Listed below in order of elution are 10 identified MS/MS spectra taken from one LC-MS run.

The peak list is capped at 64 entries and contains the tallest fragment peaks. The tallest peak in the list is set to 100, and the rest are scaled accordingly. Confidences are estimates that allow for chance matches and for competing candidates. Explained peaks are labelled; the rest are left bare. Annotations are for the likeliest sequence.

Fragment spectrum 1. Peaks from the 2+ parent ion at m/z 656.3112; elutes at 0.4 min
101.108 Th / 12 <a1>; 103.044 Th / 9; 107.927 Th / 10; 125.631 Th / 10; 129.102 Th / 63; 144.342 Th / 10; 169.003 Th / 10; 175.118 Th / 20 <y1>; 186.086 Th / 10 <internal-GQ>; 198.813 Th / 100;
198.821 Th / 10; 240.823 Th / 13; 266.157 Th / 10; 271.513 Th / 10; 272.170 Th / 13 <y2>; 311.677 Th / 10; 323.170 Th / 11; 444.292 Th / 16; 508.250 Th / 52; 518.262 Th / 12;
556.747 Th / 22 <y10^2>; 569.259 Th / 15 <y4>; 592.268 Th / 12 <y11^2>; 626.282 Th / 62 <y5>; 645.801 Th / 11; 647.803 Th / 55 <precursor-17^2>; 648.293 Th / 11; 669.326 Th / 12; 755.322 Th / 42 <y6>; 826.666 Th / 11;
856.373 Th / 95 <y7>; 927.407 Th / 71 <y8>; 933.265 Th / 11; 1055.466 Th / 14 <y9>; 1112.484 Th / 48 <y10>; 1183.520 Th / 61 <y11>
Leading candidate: KAGQATEGHC(cam)PR 99%
Elemental formula: C52H86N20O18S; Mass error: -5.4 ppm; Explained intensity: 57%; Species: Homo sapiens

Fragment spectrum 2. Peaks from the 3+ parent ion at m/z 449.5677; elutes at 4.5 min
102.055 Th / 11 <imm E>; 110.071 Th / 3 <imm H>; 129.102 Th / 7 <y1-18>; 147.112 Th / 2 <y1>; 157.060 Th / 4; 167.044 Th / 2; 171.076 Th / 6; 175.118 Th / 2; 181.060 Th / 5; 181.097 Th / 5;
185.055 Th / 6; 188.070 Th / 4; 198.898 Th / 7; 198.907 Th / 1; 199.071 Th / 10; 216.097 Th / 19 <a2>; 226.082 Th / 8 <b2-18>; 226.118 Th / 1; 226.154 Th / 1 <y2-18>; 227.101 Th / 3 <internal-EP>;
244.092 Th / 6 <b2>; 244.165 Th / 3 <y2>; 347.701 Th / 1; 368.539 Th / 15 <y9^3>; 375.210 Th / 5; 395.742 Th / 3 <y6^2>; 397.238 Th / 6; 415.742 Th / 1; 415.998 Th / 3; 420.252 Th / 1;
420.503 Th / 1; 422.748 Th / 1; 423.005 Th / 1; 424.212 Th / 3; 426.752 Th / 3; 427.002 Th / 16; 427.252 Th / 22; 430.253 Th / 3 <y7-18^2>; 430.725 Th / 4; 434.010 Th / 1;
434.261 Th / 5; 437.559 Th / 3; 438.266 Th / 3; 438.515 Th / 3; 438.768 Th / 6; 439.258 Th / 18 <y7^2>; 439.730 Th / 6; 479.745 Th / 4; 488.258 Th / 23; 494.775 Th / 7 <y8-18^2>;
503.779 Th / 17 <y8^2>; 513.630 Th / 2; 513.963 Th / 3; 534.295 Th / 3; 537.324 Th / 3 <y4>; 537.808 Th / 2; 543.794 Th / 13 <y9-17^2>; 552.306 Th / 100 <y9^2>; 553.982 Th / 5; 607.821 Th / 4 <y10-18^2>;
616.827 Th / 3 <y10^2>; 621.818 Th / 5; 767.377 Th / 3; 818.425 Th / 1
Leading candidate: NEPESPRHRPK 99%
Elemental formula: C56H91N21O18; Mass error: -2.8 ppm; Explained intensity: 55%; Species: Homo sapiens

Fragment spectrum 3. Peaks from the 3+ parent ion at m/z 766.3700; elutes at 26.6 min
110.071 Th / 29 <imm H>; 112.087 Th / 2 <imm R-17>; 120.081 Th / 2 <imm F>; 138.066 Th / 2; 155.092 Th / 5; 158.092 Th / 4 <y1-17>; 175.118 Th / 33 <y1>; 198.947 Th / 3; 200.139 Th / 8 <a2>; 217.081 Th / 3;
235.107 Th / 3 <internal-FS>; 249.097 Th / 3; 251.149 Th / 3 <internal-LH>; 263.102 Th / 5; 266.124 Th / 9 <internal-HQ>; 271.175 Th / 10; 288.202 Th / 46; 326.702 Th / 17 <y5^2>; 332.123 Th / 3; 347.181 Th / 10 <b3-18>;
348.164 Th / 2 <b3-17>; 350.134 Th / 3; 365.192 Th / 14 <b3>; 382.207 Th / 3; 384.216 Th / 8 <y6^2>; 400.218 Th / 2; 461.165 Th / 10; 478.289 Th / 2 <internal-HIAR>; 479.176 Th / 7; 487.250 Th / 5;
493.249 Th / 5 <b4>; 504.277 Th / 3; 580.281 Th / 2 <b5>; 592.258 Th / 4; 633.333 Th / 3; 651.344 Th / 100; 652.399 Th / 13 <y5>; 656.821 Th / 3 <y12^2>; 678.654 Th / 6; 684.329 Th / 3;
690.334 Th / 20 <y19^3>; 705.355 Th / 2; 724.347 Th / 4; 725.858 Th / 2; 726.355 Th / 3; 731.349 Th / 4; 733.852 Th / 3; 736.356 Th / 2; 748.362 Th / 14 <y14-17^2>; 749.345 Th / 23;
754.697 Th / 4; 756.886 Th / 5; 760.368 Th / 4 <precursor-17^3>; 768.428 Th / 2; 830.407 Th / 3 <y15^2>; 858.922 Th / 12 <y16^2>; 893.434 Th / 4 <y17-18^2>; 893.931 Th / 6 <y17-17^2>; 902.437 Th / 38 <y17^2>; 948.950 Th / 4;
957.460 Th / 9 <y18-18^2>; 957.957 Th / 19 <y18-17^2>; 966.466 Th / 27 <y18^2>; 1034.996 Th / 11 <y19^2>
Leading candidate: NLHQSGFSLSGSQADDHIARR as its M+1 isotope 90%
Elemental formula: C95H150N34O33; Explained intensity: 54%; Species: Homo sapiens

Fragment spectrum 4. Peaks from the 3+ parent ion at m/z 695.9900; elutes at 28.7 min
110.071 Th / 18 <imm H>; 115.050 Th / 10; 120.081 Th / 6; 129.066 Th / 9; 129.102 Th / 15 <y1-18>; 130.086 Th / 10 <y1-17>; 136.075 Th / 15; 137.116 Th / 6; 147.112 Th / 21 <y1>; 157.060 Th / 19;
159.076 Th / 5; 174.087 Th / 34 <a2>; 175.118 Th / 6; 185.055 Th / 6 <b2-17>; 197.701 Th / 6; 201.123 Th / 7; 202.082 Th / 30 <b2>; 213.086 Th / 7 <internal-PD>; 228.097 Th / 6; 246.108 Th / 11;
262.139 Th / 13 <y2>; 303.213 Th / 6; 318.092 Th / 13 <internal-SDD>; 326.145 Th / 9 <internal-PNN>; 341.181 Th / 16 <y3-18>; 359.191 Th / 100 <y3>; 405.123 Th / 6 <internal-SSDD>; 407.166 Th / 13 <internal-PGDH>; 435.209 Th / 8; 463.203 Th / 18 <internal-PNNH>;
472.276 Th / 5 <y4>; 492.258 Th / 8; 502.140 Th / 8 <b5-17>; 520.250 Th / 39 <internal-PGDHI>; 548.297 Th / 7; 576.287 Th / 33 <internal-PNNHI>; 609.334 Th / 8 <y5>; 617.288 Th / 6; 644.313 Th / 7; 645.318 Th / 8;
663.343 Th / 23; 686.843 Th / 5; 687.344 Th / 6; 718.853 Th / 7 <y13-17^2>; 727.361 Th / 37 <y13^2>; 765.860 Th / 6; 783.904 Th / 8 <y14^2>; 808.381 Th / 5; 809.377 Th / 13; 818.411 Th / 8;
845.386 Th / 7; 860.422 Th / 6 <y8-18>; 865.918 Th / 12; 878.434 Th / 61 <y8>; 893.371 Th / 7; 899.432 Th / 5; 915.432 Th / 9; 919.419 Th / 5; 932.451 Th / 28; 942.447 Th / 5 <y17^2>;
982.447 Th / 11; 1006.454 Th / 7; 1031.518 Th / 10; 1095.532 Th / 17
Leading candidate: NSSDDIPNNHIPGDHIPDK as its M+1 isotope 90%
Elemental formula: C87H133N27O33; Explained intensity: 61%; Species: Homo sapiens

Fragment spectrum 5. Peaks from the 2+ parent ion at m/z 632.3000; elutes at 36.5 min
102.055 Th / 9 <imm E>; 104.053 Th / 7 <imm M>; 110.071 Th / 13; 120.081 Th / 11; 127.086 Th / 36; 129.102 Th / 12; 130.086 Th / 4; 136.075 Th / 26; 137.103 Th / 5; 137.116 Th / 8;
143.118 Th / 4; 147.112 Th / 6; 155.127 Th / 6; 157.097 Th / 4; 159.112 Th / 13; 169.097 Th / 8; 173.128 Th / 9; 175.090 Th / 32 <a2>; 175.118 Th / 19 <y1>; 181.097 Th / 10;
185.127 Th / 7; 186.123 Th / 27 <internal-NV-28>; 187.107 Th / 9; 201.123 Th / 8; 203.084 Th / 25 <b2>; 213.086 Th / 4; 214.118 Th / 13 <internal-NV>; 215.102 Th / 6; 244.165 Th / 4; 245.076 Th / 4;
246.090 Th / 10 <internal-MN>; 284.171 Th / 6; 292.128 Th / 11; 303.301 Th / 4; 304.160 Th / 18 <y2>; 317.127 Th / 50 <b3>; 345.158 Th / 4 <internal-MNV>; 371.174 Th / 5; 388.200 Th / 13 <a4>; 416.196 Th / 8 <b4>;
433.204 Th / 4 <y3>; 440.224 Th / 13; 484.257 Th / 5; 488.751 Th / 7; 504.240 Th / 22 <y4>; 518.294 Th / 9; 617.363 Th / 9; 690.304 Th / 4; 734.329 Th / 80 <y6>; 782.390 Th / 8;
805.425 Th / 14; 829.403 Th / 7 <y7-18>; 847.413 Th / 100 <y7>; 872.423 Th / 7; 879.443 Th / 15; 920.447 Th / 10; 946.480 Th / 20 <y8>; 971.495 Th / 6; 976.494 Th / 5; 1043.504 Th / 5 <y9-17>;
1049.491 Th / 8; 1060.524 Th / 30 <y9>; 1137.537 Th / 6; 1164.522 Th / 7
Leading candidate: AMNVLTEAEER as its M+1 isotope 90%
Elemental formula: C51H87N15O20S; Explained intensity: 57%; Species: Homo sapiens

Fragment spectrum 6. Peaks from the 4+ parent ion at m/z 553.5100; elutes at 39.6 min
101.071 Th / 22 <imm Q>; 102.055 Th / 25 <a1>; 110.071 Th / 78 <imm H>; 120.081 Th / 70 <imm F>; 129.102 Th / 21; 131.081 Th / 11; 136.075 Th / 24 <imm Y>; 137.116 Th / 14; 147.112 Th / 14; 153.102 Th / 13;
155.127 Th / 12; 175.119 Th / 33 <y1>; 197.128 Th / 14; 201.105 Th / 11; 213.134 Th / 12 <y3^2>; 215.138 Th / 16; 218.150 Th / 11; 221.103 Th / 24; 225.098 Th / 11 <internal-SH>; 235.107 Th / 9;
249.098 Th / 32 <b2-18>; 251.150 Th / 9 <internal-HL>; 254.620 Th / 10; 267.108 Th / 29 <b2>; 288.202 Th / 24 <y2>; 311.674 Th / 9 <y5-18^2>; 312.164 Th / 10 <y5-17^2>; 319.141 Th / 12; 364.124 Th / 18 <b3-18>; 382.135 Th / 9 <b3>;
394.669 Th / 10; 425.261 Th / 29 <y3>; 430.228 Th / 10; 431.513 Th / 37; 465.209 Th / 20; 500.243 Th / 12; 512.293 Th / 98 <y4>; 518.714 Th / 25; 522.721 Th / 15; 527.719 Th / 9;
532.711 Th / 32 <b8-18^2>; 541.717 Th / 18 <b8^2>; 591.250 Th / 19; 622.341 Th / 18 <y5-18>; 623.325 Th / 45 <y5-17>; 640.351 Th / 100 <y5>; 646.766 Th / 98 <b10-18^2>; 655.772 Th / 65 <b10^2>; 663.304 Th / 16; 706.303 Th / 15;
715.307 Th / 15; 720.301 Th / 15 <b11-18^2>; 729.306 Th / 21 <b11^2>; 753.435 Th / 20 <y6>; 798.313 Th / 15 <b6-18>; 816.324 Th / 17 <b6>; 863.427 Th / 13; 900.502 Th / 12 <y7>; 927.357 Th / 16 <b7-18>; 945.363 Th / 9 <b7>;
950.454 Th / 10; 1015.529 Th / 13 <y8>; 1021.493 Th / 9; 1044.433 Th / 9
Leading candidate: EHDYRDEHLDFIQSHLR as its M+1 isotope 90%
Elemental formula: C96H140N30O31; Explained intensity: 71%; Species: Homo sapiens

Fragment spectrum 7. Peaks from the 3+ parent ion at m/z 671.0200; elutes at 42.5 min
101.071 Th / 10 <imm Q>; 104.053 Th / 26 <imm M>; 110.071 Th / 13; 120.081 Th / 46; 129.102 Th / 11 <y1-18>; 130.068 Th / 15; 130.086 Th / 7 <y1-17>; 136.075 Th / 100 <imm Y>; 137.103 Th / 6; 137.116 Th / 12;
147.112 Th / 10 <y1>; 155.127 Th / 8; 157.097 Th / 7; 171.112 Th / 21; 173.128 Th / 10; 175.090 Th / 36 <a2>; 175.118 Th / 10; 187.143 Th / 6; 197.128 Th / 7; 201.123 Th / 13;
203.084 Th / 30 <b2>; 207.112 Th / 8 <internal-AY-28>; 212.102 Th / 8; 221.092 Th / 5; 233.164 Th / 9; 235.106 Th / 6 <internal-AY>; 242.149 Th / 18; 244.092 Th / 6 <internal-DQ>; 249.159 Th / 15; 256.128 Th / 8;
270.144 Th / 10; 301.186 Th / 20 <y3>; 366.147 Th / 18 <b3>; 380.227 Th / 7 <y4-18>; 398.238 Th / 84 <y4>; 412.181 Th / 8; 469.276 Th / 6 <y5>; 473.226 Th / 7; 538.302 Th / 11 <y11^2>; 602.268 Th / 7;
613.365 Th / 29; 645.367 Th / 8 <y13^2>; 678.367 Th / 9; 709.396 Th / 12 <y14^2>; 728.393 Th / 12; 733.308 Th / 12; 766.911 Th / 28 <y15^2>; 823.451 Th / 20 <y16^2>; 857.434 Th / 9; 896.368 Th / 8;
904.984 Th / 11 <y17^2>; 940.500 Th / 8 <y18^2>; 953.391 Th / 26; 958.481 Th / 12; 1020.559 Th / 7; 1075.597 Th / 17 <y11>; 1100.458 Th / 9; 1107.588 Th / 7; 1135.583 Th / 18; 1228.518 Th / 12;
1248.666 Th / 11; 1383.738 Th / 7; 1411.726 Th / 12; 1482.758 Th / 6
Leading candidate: MAYLDQTLPRAPGQAPPGK 99%
Elemental formula: C89H143N25O26S; Mass error: +1.2 ppm; Explained intensity: 51%; Species: Homo sapiens

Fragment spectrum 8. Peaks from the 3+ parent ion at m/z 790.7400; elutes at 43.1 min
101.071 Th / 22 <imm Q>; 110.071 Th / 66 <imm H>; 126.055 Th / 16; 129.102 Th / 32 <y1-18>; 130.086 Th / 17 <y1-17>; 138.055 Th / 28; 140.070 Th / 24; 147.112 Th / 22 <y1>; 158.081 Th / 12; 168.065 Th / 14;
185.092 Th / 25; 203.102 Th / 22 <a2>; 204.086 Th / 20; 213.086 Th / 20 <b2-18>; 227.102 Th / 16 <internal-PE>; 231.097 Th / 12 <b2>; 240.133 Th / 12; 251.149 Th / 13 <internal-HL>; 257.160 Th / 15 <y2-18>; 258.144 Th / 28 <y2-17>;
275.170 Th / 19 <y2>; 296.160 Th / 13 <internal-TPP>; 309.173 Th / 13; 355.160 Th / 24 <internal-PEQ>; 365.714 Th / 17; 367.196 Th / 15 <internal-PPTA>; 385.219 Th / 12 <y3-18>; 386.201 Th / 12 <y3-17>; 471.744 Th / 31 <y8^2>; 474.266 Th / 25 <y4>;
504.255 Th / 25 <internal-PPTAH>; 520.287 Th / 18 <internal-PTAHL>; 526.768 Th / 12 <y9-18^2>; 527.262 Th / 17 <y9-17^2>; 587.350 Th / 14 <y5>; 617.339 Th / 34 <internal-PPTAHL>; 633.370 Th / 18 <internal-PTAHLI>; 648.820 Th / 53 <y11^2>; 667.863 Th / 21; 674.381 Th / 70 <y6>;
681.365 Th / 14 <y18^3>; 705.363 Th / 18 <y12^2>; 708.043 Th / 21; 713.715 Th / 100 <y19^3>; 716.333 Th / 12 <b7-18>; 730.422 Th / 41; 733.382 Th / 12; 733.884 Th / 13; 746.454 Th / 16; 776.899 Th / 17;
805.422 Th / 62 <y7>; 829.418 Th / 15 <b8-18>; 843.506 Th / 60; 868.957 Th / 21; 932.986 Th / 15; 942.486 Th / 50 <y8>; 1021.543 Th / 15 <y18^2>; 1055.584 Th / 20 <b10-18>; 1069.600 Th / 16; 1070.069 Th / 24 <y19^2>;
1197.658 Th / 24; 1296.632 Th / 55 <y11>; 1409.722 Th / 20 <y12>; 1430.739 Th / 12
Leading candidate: ETPPTAHLILPEQHMSLAQQK as its M+1 isotope 90%
Elemental formula: C104H169N29O32S; Explained intensity: 70%; Species: Homo sapiens

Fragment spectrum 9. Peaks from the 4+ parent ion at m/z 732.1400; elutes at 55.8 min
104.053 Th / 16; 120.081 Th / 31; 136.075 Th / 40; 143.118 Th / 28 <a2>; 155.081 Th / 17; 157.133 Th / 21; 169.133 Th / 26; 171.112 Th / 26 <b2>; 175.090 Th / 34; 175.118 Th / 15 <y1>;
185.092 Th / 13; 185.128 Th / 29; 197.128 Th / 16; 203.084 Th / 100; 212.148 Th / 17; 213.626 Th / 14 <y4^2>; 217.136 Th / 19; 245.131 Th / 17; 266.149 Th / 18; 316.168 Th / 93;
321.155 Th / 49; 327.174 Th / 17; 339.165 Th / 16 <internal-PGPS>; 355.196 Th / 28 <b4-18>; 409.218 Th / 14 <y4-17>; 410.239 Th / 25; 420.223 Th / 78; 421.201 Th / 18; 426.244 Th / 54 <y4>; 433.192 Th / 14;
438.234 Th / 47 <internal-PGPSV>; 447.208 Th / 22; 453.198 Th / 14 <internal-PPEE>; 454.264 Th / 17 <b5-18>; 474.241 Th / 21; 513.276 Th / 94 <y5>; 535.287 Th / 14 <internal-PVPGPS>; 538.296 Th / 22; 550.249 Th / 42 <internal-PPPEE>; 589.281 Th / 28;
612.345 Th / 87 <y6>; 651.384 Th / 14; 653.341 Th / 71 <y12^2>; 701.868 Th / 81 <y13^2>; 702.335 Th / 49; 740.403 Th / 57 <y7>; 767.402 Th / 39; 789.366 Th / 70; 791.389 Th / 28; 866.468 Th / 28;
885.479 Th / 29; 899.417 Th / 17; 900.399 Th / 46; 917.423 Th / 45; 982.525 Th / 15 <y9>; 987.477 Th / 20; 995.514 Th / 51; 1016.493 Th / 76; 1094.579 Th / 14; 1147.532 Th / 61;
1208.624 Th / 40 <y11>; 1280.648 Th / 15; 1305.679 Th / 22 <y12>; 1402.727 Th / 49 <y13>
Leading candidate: AVTTVTQSTPVPGPSVPPPEELQVSPGPR as its M+1 isotope 90%
Elemental formula: C129H210N34O43; Explained intensity: 38%; Species: Homo sapiens

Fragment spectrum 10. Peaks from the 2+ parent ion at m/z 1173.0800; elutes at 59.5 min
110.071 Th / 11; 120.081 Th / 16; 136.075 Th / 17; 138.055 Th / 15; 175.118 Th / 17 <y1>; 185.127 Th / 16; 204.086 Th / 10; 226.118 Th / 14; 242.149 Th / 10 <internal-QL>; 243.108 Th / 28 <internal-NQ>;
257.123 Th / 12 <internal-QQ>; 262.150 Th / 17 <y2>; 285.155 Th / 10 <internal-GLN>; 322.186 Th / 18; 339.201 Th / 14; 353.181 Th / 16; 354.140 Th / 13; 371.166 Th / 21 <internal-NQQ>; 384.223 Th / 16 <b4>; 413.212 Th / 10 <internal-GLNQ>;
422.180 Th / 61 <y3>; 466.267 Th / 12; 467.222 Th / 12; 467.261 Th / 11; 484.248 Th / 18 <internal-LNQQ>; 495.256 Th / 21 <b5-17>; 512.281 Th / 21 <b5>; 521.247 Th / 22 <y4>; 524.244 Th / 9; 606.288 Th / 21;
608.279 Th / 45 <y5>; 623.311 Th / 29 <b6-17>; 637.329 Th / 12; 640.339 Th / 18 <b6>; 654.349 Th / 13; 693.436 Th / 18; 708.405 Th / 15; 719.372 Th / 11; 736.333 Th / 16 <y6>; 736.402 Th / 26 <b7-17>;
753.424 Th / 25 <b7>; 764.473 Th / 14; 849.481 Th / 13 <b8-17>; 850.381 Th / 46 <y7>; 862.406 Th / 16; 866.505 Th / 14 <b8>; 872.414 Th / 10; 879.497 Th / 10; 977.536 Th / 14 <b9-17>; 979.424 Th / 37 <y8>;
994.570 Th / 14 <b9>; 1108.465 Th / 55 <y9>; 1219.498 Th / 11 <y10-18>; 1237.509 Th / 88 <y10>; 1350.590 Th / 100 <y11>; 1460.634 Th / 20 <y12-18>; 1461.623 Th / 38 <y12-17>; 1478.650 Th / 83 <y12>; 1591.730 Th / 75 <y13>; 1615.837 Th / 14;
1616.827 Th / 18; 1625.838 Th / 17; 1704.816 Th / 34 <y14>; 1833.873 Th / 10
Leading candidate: VGLNQQLLQLEEENQSVC(cam)SR as its M+1 isotope 90%
Elemental formula: C96H162N30O36S; Explained intensity: 73%; Species: Homo sapiens

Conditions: The sample analysed here came from Homo sapiens. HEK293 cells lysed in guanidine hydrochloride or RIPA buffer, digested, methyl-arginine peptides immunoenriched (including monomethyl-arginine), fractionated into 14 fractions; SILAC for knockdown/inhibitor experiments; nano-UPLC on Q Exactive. Sample details: strain: HEK293; material: cells; extract: total proteome; method: SILAC labelling; fraction: 08. The digesting enzyme was trypsin. Fragmentation type: HCD.